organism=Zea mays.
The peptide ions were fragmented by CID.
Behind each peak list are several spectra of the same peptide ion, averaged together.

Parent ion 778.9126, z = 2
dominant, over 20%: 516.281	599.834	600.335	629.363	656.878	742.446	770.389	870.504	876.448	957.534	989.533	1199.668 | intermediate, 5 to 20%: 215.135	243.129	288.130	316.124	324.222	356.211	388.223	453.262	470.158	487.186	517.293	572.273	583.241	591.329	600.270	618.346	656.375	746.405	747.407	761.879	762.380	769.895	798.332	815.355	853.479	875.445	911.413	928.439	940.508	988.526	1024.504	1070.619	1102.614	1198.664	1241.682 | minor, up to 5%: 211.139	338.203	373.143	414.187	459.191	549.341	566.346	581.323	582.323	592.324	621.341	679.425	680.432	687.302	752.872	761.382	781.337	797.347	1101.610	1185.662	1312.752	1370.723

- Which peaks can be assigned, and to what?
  {"y_3": 388.223, "y_4": 516.281, "y_5": 629.363, "y_6": 742.446, "y_7": 870.504, "y_8": 957.534, "y_9": 1070.619, "y_11": 1241.682, "y_11^2": 621.341, "y_12": 1370.723, "b_2": 316.124, "b_3": 373.143, "b_4": 487.186, "b_5": 600.270, "b_6": 687.302, "b_7": 815.355, "b_8": 928.439, "y_7-NH3": 853.479, "y_8-NH3": 940.508, "b_4-NH3": 470.158, "b_5-NH3": 583.241, "b_7-H2O": 797.347, "b_7-NH3": 798.332, "b_8-NH3": 911.413, "b_9-NH3": 1024.504, "a_2": 288.130, "a_4": 459.191, "a_5": 572.273, "precursor-H2O^2": 769.895, "precursor-NH3^2": 770.389, "int EGNL": 414.187, "y_4 isotope": 517.293}

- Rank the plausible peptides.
  #1 WEGNLSQLLQNVR (confident, 99%)

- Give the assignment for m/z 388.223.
  m/z 388.223 is due to y_3, that is, the last 3 residues (NVR), charge 1+.

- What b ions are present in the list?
  b2, b3, b4, b5, b6, b7 and b8.

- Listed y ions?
  y3, y4, y5, y6, y7, y8, y9, y11 and y12.